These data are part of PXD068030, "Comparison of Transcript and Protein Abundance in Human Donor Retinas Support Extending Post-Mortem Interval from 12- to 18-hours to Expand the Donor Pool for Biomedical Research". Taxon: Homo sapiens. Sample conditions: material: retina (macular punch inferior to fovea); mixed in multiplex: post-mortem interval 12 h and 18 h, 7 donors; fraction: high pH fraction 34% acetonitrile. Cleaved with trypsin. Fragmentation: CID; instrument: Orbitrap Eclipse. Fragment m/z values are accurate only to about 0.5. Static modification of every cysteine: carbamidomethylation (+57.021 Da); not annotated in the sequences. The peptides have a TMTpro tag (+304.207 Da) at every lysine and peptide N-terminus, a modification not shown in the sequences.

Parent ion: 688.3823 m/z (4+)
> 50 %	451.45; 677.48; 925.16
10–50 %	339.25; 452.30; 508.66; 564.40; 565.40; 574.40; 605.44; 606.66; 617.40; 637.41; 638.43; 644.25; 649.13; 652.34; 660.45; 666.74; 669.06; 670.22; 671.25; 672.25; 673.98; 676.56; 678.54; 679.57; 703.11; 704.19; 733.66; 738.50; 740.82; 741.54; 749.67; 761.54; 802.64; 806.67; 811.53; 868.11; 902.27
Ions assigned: y_1 = 451.45, y_3 = 677.48, y_3^2 = 339.25, y_9^2 = 703.11, b_4 = 761.54, b_9^2 = 673.98, b_11^2 = 811.53, b_12^2 = 868.11, b_13^2 = 925.16, y_3-NH3 = 660.45, y_11^2 or b_11-H2O^2 = 802.64, y_1+i = 452.30, y_3+i = 678.54
Peptide: ETLISWLQAQM(ox)LNPQPEK (high, 99%)
Precursor error: +1.1 ppm
Source protein: Exportin-T (XPOT, O43592)
Position in protein: 81-98
Species: Homo sapiens